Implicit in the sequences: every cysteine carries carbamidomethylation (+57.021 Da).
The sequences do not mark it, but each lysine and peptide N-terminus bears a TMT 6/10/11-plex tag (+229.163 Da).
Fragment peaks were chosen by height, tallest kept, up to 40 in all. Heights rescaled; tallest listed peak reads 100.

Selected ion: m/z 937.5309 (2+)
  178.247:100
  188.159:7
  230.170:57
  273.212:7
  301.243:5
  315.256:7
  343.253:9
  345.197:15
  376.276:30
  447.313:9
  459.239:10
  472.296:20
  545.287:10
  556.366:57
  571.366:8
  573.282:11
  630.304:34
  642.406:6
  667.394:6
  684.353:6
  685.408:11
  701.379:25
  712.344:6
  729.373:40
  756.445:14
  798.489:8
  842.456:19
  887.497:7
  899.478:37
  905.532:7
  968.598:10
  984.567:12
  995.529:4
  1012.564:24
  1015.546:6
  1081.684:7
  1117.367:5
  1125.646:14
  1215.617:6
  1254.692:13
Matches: {"DNNGVIGLLEPM(+15.99)K": "high, 99%"}
PTMs: oxidation on M12
Elemental formula: C76[13C]8H142N18[15N]2O25S
Theoretical neutral mass: 1873.0385 Da
Explained intensity: 67%
Backbone bonds with an ion: 11 of 12
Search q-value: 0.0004
Protein: Regulator of chromosome condensation (RCC1, P18754)
Protein positions: 148-160
Precursor neutral mass: 1873.047 Da
Explained peaks:
mz,ion
230.170,cleaved tag
345.197,b1
376.276,y1
459.239,b2
545.287,a3
556.366,y3-CH4SO
573.282,b3
630.304,b4
685.408,y4-CH4SO
701.379,a5
712.344,b5-NH3
729.373,b5
798.489,y5-CH4SO
842.456,b6
899.478,b7
905.532,precursor-CH4SO++
968.598,y7-CH4SO
984.567,a8
995.529,b8-NH3
1012.564,b8
1081.684,y8-CH4SO
1125.646,b9
1254.692,b10

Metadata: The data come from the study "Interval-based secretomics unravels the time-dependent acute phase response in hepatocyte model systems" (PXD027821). The material is from Homo sapiens. Recorded for this sample: material: secretome (cell culture supernatant). Digestion of the proteins employed trypsin. Instrument used: Q Exactive.